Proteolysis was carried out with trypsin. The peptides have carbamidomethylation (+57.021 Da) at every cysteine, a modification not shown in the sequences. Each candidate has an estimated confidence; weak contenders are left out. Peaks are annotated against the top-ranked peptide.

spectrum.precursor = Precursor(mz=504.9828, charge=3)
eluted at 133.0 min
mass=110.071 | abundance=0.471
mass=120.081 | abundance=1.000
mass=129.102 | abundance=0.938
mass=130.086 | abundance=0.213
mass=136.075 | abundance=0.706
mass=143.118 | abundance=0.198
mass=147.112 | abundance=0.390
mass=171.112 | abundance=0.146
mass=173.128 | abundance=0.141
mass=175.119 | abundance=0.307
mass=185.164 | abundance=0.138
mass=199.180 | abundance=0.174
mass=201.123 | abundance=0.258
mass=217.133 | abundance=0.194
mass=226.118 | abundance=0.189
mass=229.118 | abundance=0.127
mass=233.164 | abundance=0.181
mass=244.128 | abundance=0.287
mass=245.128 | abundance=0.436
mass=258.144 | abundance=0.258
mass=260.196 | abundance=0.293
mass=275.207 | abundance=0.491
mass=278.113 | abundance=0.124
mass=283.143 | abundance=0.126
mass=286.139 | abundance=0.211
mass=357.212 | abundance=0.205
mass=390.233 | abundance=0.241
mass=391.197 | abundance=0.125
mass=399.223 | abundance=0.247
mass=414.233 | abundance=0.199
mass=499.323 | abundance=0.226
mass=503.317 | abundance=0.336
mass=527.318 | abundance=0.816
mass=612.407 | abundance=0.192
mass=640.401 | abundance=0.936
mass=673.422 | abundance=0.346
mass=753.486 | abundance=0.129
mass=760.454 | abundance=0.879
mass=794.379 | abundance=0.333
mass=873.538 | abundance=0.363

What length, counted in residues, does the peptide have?
14 amino acid residues.

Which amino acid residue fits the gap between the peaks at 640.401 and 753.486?
The residue matching the gap of 113.085 is leucine or isoleucine (L/I), residue mass 113.084.

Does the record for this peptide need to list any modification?
No modifications to list.

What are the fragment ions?
- y1 +K, 147.112
- y2 +K, 275.207
- y3 +D, 390.233
- y4 +L, 503.317
- y6 +GI, 673.422
- y7 +S, 760.454
- y8 +L, 873.538
- b2 +KD, 244.128
- b4 +GI, 414.233
- b5 +L, 527.318
- b6 +I, 640.401
- b7 +L, 753.486
- y1-H2O, 129.102
- y1-NH3, 130.086
- b2-H2O, 226.118
- b3-H2O, 283.143
- a5, 499.323
- a6, 612.407
- internal GI-CO, 143.118
- internal GI, 171.112
- internal LS-CO, 173.128
- internal LS, 201.123
- internal LD, 229.118
- internal LSG, 258.144
- internal DGI, 286.139
- internal LDK, 357.212
- internal DGIL, 399.223

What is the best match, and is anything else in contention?
- KDGILILSGILDKK (firm, 99%)